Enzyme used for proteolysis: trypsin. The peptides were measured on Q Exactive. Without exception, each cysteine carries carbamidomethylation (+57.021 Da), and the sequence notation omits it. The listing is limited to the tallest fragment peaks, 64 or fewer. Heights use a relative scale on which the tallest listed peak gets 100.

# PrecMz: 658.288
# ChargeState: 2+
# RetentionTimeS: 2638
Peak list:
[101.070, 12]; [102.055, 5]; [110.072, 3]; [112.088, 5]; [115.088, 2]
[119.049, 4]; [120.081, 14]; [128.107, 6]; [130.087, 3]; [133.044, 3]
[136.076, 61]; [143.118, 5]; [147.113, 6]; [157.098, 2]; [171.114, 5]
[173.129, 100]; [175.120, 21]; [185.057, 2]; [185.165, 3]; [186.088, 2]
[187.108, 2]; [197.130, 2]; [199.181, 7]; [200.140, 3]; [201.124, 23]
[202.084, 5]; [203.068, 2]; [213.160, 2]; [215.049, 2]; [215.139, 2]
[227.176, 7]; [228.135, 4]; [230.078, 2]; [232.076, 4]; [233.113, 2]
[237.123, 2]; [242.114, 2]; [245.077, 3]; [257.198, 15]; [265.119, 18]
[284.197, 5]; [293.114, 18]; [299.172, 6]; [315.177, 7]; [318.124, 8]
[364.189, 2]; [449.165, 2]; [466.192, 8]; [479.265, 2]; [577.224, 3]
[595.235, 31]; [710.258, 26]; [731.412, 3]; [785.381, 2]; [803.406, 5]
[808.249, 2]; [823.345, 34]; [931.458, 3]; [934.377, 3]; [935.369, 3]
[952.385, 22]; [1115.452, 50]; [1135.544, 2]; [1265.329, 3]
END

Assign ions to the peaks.
175.120 = y1 | 466.192 = y3 | 595.235 = y4 | 710.258 = y5 | 823.345 = y6 | 952.385 = y7 | 1115.452 = y8 | 201.124 = b2 | 364.189 = b3 | 318.124 = y2-NH3 | 449.165 = y3-NH3 | 577.224 = y4-H2O | 934.377 = y7-H2O | 935.369 = y7-NH3 | 173.129 = a2 | 245.077 = internal DE | 265.119 = internal YE-CO | 293.114 = internal YE | 102.055 = immonium E | 112.088 = immonium R-NH3 | 133.044 = immonium C(cam) | 136.076 = immonium Y

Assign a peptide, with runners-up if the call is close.
  TVYEIDEMCR (confidence 99%)

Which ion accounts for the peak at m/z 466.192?
For m/z 466.192, the assignment is y3: the last 3 residues (MCR), charge 1+.

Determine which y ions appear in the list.
y1, y3, y4, y5, y6, y7 and y8.

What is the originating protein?
PIN domain-containing protein (HMPREF9195_01603, A0AA87TEM6, Treponema medium), residues 57 to 66.